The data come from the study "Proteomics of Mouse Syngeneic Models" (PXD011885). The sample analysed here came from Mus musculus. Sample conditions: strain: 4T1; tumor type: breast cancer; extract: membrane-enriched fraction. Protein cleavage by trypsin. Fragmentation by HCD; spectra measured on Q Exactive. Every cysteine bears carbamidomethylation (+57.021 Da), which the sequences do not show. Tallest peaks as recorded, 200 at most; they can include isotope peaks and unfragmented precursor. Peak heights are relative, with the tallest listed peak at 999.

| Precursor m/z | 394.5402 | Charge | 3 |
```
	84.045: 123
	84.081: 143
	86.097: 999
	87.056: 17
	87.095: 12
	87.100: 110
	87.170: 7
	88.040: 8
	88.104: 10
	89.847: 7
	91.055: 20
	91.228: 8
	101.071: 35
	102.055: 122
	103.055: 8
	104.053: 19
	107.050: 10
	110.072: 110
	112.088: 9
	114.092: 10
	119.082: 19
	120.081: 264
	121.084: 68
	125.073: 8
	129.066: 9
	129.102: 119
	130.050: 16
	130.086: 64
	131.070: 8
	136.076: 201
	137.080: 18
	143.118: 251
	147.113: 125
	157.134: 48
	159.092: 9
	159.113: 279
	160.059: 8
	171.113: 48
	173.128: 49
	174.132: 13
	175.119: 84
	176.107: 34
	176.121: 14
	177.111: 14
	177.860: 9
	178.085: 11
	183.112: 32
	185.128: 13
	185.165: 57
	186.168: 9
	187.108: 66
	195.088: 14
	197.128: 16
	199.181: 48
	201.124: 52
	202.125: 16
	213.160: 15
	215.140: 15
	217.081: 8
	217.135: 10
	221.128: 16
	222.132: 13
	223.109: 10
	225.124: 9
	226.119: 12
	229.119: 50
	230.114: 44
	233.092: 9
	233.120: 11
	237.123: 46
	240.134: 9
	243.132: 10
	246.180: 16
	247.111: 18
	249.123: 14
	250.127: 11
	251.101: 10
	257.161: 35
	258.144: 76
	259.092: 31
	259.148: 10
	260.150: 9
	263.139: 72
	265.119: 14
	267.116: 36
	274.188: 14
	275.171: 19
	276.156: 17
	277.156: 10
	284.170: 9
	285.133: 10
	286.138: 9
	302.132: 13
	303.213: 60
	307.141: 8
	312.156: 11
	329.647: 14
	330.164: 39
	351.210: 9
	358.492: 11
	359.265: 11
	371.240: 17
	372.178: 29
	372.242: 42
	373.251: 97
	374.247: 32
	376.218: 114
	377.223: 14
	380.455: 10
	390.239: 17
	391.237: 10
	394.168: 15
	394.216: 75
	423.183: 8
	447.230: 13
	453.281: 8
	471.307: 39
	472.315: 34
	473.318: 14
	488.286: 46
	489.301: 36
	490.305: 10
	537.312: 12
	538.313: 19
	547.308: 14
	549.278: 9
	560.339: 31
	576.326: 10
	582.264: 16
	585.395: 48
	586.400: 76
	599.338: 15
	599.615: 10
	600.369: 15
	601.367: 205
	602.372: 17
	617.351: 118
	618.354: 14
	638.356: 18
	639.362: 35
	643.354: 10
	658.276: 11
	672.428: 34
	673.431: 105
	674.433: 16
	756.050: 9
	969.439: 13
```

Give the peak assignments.
| m/z | ion |
|---|---|
| 147.113 | y1 |
| 275.171 | y2 |
| 376.218 | y3 |
| 489.301 | y4 |
| 560.339 | y5 |
| 229.119 | b2 |
| 330.164 | b3 |
| 129.102 | y1-H2O |
| 130.086 | y1-NH3 |
| 257.161 | y2-H2O |
| 258.144 | y2-NH3 |
| 312.156 | b3-H2O |
| 201.124 | a2 |
| 84.045 | immonium E-H2O |
| 84.081 | immonium K-NH3 |
| 86.097 | immonium L/I |
| 88.040 | immonium D |
| 101.071 | immonium Q |
| 102.055 | immonium E |
| 136.076 | immonium Y |
| 87.100 | immonium L/I 13C |
| 88.104 | immonium L/I 13C2 |
| 137.080 | immonium Y 13C |
| 202.125 | a2 13C |
| 259.148 | y2-NH3 13C |
| 377.223 | y3 13C |
| 490.305 | y4 13C |

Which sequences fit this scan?
LDTYEALTQK - confident

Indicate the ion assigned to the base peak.
m/z 86.097 is due to immonium L/I, that is, the immonium ion of leucine or isoleucine.